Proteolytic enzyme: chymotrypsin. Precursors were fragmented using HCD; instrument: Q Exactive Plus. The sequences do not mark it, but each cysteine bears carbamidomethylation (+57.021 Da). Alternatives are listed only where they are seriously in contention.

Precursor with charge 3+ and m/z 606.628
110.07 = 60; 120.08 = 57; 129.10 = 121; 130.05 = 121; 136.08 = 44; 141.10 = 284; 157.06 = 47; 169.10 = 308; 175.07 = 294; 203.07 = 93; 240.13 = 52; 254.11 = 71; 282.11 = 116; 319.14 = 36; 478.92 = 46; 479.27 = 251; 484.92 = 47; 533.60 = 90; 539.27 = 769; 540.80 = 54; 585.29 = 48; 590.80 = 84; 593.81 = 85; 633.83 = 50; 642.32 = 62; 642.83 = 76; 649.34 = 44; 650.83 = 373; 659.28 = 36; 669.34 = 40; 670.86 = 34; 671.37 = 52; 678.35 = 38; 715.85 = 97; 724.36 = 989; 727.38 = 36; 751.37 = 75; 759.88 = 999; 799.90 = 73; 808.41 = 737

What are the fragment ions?
319.14 y2, 479.27 y7^2+, 593.81 y9^2+, 650.83 y10^2+, 724.36 y11^2+, 759.88 y12^2+, 808.41 y13^2+, 539.27 y13^3+, 203.07 b2, 715.85 y11-17^2+, 751.37 y12-17^2+, 799.90 y13-17^2+, 282.11 b3-18, 175.07 a2, 141.10 internal PA-28, 169.10 internal PA, 659.28 internal PAFNND, 110.07 imm. H, 120.08 imm. F, 136.08 imm. Y

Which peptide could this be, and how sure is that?
DSPAFNNDVVQRRHY
Reliability: near certain, 99%